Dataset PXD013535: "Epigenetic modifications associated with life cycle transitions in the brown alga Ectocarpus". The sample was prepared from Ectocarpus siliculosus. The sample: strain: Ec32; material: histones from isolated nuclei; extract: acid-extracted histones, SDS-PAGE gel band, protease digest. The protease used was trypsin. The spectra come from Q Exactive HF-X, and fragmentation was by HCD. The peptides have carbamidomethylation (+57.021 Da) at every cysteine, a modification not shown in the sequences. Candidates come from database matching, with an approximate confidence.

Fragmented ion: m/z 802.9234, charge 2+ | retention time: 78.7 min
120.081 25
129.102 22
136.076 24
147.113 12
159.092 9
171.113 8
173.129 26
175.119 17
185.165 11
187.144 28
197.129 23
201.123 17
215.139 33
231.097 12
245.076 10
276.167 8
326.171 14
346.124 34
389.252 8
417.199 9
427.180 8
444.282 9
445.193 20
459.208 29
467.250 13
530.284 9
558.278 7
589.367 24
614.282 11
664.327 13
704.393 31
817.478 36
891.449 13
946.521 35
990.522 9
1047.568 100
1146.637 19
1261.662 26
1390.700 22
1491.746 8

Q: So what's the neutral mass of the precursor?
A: Take the m/z, subtract 1.00728, multiply what remains by 2, and you get 1603.832 Da.

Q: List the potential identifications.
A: ITEDVTEIDSLLTR (prob. 99%)

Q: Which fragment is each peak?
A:
* 175.119 = y1 +R
* 276.167 = y2 +T
* 389.252 = y3 +L
* 589.367 = y5 +SL
* 704.393 = y6 +D
* 817.478 = y7 +I
* 946.521 = y8 +E
* 1047.568 = y9 +T
* 1146.637 = y10 +V
* 1261.662 = y11 +D
* 1390.700 = y12 +E
* 1491.746 = y13 +T
* 215.139 = b2 +IT
* 459.208 = b4 +ED
* 558.278 = b5 +V
* 197.129 = b2-H2O
* 326.171 = b3-H2O
* 187.144 = a2
* 530.284 = a5
* 173.129 = internal VT-CO
* 201.123 = internal VT
* 231.097 = internal TE
* 245.076 = internal ED
* 346.124 = internal TED
* 445.193 = internal TEDV

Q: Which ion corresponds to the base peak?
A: The ion y9 gives the peak at m/z 1047.568; it corresponds to the last 9 residues (TEIDSLLTR), charge 1+.

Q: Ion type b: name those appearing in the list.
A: b2, b4 and b5.

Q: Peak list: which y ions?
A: y1, y2, y3, y5, y6, y7, y8, y9, y10, y11, y12 and y13.